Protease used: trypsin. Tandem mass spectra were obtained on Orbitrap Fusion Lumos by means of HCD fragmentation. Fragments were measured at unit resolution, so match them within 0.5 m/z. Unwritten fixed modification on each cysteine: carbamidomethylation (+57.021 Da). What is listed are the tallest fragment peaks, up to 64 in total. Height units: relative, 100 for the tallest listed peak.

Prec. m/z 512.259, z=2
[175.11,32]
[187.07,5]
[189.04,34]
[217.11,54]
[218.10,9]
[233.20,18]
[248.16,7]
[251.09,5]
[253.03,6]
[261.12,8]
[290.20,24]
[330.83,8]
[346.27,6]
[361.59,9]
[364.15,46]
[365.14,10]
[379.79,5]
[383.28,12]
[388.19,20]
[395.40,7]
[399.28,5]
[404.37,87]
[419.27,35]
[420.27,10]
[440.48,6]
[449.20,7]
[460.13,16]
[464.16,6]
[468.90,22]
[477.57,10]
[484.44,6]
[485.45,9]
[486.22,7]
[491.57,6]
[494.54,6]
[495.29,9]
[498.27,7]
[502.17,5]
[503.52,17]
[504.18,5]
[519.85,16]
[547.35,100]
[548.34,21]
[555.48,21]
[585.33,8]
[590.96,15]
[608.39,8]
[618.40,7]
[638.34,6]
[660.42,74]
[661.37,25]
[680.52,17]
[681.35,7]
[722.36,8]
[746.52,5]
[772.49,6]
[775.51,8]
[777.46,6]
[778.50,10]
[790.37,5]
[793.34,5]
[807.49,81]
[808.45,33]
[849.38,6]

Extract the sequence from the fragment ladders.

A neutral mass of 1022.503 Da follows from the precursor at m/z 512.259 with charge 2+.

y ions read from the C-terminal end; the starting point is water plus a proton (19.018):
y1 175.11: +156.09 = R
y2 290.20: +115.09 = D
y3 419.27: +129.07 = E
y4 547.35: +128.08 = K/Q
y5 660.42: +113.07 = L/I
y6 807.49: +147.07 = F
Gap from the last y ion to MH+: 216.02 = a gap that fits D + T, or E + S (order open)

b ladder as read from the N-terminus, with a proton (1.007) as the base:
b2 217.11: +216.10 = a gap that fits D + T, or E + S (order open)
b3 364.15: +147.04 = F
b ion 849.38: +485.23 = a stretch of undetermined residues
Gap from the last b ion to MH+ - H2O: 156.12 = R

The steps fix [216.10]FL(K/Q)EDR, where a mass stands for residues that they leave open. L is written for L/I.

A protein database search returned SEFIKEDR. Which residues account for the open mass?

216.10 = SE (calculated 216.075)
Peptide mass: 1022.503 Da (calculated).

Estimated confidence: 99%
Fragment annotation: 175.11 is y1; 189.04 is a2; 217.11 is b2; 290.20 is y2; 330.83 is y5++; 346.27 is b3-H2O; 364.15 is b3; 365.14 is b3 isotope; 404.37 is y6++; 419.27 is y3; 420.27 is y3 isotope; 468.90 is y7++; 503.52 is precursor-H2O++; 547.35 is y4; 548.34 is y4 isotope; 660.42 is y5; 661.37 is y5 isotope; 790.37 is y6-NH3; 807.49 is y6; 808.45 is y6 isotope; 849.38 is b7